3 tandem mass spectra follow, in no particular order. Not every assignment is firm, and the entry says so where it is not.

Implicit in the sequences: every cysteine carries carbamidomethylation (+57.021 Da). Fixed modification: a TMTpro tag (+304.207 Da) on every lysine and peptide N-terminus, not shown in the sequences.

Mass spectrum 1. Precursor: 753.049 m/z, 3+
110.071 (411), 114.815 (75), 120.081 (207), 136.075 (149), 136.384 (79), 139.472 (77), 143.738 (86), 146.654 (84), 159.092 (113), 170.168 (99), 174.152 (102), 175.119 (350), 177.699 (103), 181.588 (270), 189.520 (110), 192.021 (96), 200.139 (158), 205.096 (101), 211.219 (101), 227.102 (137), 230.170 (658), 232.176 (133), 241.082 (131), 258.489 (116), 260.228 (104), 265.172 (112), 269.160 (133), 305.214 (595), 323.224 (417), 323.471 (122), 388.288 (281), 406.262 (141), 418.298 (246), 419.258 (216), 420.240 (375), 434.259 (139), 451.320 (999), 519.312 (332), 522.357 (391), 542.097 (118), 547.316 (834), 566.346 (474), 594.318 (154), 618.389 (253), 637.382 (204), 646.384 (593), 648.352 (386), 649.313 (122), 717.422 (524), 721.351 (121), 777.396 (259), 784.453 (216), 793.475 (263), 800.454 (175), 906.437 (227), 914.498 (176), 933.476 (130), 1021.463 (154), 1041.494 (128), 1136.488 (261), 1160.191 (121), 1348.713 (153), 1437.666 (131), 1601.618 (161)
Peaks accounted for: 451.320 = y1; 566.346 = y2; 793.475 = y4; 420.240 = b1; 519.312 = b2; 648.352 = b3; 777.396 = b4; 906.437 = b5; 1021.463 = b6; 1136.488 = b7; 305.214 = whole tag
Candidate: DVEEEDDTGGINLDK
Est. probability: 0.99

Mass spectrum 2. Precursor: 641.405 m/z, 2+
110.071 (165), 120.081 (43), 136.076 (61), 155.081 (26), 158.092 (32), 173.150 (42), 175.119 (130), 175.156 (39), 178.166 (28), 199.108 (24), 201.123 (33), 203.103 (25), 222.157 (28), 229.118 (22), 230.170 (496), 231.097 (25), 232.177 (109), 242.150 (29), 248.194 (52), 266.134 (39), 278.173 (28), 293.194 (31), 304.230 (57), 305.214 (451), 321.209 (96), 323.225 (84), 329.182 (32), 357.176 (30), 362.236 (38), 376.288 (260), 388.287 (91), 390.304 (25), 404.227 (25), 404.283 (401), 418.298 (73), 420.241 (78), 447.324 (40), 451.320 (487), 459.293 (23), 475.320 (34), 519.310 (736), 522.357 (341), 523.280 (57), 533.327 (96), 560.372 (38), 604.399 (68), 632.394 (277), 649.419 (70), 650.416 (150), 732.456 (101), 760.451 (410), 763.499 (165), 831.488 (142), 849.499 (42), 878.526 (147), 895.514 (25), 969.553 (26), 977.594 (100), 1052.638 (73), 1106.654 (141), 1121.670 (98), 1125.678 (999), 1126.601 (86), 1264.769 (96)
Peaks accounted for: 451.320 = y1; 522.357 = y2; 650.416 = y4; 763.499 = y5; 420.241 = b1; 519.310 = b2; 632.394 = b3; 760.451 = b5; 831.488 = b6; 604.399 = a3; 732.456 = a5; 242.150 = int. LGA; 305.214 = whole tag
Candidate: DVLGAAK
Est. probability: 0.80

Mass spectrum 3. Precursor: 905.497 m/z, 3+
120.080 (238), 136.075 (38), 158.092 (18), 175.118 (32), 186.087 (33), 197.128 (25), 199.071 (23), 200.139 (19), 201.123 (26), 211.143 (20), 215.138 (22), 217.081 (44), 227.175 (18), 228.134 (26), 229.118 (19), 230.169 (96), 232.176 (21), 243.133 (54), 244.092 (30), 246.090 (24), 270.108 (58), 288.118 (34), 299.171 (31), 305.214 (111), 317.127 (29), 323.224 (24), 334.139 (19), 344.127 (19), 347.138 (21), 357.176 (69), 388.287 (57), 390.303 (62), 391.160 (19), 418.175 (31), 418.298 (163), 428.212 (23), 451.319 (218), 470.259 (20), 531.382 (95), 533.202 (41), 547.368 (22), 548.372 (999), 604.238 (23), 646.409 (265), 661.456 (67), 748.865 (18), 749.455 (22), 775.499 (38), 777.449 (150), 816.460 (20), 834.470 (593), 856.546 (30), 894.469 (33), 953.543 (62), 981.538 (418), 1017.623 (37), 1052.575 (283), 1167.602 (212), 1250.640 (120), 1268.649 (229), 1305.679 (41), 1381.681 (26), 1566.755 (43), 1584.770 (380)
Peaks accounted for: 451.319 = y1; 548.372 = y2; 661.456 = y3; 775.499 = y4; 1017.623 = y6; 418.298 = b1; 531.382 = b2; 646.409 = b3; 777.449 = b4; 834.470 = b5; 981.538 = b6; 1052.575 = b7; 1167.602 = b8; 1268.649 = b9; 1584.770 = b12; 816.460 = b5-H2O; 1250.640 = b9-H2O; 1381.681 = b10-H2O; 1566.755 = b12-H2O; 390.303 = a1; 749.455 = a4; 953.543 = a6; 158.092 = int. NA-CO; 186.087 = int. NA; 199.071 = int. DT-H2O; 200.139 = int. NL-CO; 201.123 = int. LD-CO; 211.143 = int. LP; 215.138 = int. IE-CO; 217.081 = int. DT; 227.175 = int. II; 228.134 = int. NL; 229.118 = int. LD; 243.133 = int. IE; 244.092 = int. EN; 246.090 = int. MN; 270.108 = int. ADT-H2O; 288.118 = int. ADT; 299.171 = int. NAI; 317.127 = int. MNA; 334.139 = int. FAD; 347.138 = int. TMN; 357.176 = int. IEN; 391.160 = int. GFAD; 418.175 = int. TMNA; 470.259 = int. IIEN; 120.080 = imm F; 305.214 = whole tag
Candidate: ILDMGFADTMNAIIENLPK
Est. probability: 0.99

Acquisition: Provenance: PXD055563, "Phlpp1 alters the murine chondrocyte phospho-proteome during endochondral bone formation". Sample from Mus musculus. Protease: trypsin. The spectra were recorded on Orbitrap Fusion Lumos.